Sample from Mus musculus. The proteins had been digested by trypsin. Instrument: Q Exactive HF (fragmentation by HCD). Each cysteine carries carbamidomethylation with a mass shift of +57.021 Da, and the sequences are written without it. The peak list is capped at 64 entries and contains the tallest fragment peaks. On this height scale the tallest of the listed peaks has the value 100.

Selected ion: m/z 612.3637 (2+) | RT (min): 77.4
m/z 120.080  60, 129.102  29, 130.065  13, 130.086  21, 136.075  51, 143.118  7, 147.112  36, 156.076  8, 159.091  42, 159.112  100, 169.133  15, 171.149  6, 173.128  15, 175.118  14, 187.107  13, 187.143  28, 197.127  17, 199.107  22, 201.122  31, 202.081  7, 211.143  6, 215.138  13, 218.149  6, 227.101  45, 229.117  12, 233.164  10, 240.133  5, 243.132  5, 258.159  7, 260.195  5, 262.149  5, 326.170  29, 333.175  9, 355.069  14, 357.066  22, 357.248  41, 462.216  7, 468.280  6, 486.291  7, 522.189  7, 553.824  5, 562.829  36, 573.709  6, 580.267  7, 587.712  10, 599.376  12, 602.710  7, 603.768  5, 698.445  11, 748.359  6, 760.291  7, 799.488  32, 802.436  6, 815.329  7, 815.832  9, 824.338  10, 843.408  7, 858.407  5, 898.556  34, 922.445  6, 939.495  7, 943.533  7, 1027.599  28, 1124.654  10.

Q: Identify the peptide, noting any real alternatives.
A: VPEVTVLEPLK, probability 0.99

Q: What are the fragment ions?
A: y(1)-H2O (129.102), y(1)-NH3 (130.086), y(1) (147.112), a(2) (169.133), b(2) (197.127), y(2) (260.195), b(3) (326.170), y(3) (357.248), y(4)-H2O (468.280), y(4) (486.291), y(10)-H2O++ (553.824), y(10)++ (562.829), y(5) (599.376), y(6) (698.445), y(7) (799.488), y(8) (898.556), y(9) (1027.599), y(10) (1124.654)

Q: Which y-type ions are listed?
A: y1, y2, y3, y4, y5, y6, y7, y8, y9 and y10.

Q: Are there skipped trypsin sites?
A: Zero missed sites.

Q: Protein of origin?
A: Obscurin (Obscn, A2AAJ9), residues 5193 to 5203.

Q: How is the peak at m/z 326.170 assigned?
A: m/z 326.170 = b(3); the first 3 residues (VPE), charge 1+.